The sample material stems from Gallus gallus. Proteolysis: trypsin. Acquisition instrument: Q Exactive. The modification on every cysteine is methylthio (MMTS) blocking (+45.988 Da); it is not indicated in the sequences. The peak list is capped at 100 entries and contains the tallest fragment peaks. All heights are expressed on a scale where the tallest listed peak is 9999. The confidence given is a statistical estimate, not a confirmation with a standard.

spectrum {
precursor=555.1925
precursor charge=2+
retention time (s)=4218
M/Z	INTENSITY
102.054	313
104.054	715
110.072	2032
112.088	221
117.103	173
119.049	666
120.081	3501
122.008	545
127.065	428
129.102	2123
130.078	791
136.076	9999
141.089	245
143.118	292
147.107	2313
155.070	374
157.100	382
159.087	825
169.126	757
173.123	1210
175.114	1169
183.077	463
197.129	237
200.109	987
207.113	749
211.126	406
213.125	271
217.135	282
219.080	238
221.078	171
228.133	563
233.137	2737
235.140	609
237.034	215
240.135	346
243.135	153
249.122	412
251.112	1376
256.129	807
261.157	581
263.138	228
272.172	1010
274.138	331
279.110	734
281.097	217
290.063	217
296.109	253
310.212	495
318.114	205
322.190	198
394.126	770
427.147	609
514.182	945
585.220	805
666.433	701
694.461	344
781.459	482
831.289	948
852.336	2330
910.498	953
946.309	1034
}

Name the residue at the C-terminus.
Lysine [K].

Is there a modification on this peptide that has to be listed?
The answer is no.

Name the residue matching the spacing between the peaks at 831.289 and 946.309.
The match is aspartate (D): gap 115.020, residue mass 115.027.

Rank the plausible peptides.
YDDMASCMK (confidence 0.99)

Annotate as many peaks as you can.
427.147 y3 +CMK, 514.182 y4 +S, 585.220 y5 +A, 831.289 y7 +DM, 946.309 y8 +D, 394.126 b3 +YDD, 129.102 y1-H2O, 318.114 int(DMA), 104.054 imm M, 136.076 imm Y

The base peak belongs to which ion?
Ion: imm Y. m/z: 136.076. Corresponds to the immonium ion of tyrosine.

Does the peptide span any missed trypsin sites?
It has none.

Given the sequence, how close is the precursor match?
We calculate m/z 555.1922, so the error is +0.6 ppm.

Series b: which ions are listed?
b3.